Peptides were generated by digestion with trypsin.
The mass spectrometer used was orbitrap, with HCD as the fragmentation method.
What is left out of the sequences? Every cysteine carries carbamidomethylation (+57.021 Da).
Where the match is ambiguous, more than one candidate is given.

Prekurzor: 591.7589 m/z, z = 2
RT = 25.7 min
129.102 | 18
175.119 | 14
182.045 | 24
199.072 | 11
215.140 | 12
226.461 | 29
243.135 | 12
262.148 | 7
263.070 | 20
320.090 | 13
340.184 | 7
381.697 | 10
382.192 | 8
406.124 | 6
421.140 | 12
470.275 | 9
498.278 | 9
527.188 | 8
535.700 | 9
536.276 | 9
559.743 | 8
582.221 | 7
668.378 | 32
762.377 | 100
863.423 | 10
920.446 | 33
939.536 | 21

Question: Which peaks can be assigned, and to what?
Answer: [(175.12, "y1"), (199.07, "b2-CH4SO"), (263.07, "b2"), (320.09, "b3"), (381.70, "y6 2+"), (421.14, "b4"), (536.28, "y4"), (762.38, "y6"), (863.42, "y7"), (920.45, "y8")]

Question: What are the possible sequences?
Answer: {"DM(+15.99)GTPEDFVR": "99%"}

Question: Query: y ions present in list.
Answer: y1, y4, y6, y7 and y8.

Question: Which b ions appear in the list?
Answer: b2, b3 and b4.

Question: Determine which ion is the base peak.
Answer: Identity of m/z 762.377: y6 - the last 6 residues (PEDFVR), charge 1+.